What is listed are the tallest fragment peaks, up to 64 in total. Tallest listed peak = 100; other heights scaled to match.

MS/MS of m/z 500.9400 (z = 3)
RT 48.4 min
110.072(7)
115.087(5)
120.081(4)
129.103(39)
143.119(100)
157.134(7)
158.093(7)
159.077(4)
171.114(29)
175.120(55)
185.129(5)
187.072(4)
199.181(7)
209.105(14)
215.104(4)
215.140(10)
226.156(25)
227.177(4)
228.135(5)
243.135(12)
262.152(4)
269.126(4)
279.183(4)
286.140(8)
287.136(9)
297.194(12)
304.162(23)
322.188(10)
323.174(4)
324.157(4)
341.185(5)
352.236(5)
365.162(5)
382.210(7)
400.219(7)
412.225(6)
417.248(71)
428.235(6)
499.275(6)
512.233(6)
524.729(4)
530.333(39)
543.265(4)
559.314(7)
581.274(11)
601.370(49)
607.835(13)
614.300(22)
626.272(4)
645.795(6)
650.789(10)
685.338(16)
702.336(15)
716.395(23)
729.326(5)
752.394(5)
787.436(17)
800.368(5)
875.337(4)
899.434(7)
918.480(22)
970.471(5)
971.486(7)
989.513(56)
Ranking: {"(ac)-KNARAMADALLER": "99%"}
PTMs: acetylation on the N-terminus
Molecular formula: C62H109N21O20S
Calculated monoisotopic mass: 1499.7878 Da
Bonds covered: 10 of 12
Precursor neutral mass: 1499.798 Da
Residues the ladder does not order: N2-R4
Fragment annotation: 143.12: a1; 157.13: internal AL-CO; 158.09: y1-NH3; 159.08: internal AD-CO; 171.11: b1; 175.12: y1; 185.13: internal AL; 187.07: internal AD; 199.18: internal LL-CO; 215.14: internal LE-CO; 227.18: internal LL; 243.14: internal LE; 287.14: y2-NH3; 304.16: y2; 400.22: y3-NH3; 417.25: y3; 530.33: y4; 601.37: y5; 716.40: y6; 787.44: y7; 918.48: y8; 971.49: b9; 989.51: y9

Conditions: In terms of species, the sample is from Homo sapiens. The experiment used HCD for fragmentation.